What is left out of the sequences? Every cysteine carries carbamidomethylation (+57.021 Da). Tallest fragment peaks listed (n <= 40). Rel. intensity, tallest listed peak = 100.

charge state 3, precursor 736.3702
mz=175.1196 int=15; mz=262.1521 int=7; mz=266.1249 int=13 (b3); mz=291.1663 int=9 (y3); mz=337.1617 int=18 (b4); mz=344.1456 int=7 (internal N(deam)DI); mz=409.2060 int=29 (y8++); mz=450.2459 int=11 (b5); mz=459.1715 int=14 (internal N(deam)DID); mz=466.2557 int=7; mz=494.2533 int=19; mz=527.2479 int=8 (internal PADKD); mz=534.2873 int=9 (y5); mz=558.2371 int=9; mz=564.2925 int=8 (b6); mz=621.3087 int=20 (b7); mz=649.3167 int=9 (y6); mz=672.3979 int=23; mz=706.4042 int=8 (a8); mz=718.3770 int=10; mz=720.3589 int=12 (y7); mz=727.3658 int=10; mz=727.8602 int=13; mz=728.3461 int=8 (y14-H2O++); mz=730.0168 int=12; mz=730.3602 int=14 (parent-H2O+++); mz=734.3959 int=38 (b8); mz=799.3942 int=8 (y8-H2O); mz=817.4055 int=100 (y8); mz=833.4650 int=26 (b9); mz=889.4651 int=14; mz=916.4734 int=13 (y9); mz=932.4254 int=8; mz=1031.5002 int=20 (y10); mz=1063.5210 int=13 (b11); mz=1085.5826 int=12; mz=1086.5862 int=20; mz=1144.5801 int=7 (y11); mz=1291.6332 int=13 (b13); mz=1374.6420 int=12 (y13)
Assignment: GAHAINGLVN(deam)DIDVPADKDSGK
Est. probability: 95%
Modifications: deamidation on N10 | Calculated mass: 2206.0866 Da | Share of listed intensity explained: 71% | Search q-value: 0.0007 | Protein match: Geranylgeranyl diphosphate reductase, chloroplastic (GGR, D7FRX5) | Protein's organism: Ectocarpus siliculosus

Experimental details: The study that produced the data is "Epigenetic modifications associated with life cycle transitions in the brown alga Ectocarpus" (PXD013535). The sample derives from Ectocarpus siliculosus. Proteins were digested with trypsin. Fragmentation by HCD; spectra measured on Q Exactive HF-X.